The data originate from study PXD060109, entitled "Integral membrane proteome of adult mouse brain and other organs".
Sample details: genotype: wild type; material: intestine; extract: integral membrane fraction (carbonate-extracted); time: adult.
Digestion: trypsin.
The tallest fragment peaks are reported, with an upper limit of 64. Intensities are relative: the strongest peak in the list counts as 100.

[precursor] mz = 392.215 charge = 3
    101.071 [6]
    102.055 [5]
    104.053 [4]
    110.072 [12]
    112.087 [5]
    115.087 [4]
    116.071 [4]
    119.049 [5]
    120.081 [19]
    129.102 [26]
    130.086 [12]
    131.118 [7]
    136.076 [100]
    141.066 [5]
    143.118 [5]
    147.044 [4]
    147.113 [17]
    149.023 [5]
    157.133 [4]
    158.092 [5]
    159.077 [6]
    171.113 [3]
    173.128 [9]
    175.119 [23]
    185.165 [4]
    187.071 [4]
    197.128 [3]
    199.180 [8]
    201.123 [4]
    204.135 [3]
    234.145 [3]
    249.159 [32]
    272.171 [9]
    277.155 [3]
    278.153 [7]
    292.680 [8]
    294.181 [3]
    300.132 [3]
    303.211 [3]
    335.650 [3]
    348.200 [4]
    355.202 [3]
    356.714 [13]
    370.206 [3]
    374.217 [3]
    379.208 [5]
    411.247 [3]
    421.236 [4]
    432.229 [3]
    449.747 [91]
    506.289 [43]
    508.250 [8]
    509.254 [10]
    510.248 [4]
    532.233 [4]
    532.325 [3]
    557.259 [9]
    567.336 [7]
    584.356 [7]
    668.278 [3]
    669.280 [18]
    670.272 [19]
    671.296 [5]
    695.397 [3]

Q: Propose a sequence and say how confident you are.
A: YLGEQGVRPR
ID confidence: 99%

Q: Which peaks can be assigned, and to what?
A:
175.12  y1
272.17  y2
356.71  y6^2
421.24  y7^2
449.75  y8^2
506.29  y9^2
277.16  b2
158.09  y1-NH3
411.25  y3-NH3
567.34  y5-NH3
695.40  y6-NH3
348.20  y6-NH3^2
249.16  a2
143.12  internal LG-CO
159.08  internal GE-CO
171.11  internal LG
187.07  internal GE
101.07  immonium Q
102.06  immonium E
112.09  immonium R-NH3
136.08  immonium Y

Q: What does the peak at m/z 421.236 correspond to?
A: The signal at m/z 421.236 is annotated y7^2: the last 7 residues (EQGVRPR), charge 2+.

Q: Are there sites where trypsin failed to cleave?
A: No site was missed.